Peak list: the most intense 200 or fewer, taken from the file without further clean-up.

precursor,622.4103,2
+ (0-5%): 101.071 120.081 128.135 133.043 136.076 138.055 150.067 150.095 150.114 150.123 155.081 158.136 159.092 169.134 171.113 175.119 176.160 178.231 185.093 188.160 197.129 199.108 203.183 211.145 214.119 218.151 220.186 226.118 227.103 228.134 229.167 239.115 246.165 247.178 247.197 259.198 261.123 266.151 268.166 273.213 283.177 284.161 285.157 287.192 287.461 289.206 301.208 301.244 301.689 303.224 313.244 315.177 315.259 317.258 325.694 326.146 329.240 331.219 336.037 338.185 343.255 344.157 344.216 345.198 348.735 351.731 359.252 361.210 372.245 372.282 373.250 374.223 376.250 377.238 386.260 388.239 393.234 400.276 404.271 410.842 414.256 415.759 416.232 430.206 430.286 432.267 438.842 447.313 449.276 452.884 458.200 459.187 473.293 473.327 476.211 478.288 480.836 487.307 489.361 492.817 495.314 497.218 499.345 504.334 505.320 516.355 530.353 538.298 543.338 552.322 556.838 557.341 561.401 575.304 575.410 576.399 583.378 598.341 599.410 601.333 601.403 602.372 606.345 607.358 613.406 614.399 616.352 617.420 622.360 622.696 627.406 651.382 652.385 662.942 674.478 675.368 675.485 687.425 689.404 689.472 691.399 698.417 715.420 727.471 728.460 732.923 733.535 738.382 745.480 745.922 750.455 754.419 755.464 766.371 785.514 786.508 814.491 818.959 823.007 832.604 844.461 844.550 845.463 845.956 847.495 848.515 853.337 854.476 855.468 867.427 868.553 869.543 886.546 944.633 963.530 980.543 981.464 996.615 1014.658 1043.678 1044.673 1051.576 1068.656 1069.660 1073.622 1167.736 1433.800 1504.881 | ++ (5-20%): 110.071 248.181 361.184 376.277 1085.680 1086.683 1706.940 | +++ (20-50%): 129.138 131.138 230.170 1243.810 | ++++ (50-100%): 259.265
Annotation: {"101.071": "imm. Q", "128.135": "reporter ion", "129.138": "reporter ion", "131.138": "reporter ion", "230.170": "cleaved tag", "259.198": "a1", "287.192": "b1", "359.252": "y1-NH3", "372.282": "a2", "376.277": "y1", "400.276": "b2", "489.361": "y2", "499.345": "b3", "599.410": "y3-H2O", "613.406": "parent-H2O++", "617.420": "y3", "627.406": "b4", "727.471": "y4-H2O", "728.460": "y4-NH3", "745.480": "y4", "755.464": "b5", "844.550": "y5", "868.553": "b6", "1243.810": "parent"}
Ranking:
  (tmt)-GLVQQIK(tmt) [0.90]
Mass error: -0.4 ppm
Share of listed intensity explained: 33%
Backbone bonds with an ion: 6 of 6
Protein match: Probable 6-phospho-beta-glucosidase (licH, P46320)
Further peaks fit a co-eluting peptide: (tmt)-TTPSVVAFK(tmt)DGER [z=3] - y1 175.119, y3 361.184, b2 432.267, y4 476.211, b4 616.352, b5 715.420, b6 814.491, y6 980.543, y7 1051.576, y11 1433.800, b10 1504.881

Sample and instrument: Species sampled: Bacillus subtilis PY79. The sample: strain: PY79; material: mature spores; extract: high pH reversed-phase peptide fraction; fraction: 6. The protein sample was treated with trypsin for digestion. What were the spectra measured on? Orbitrap Fusion.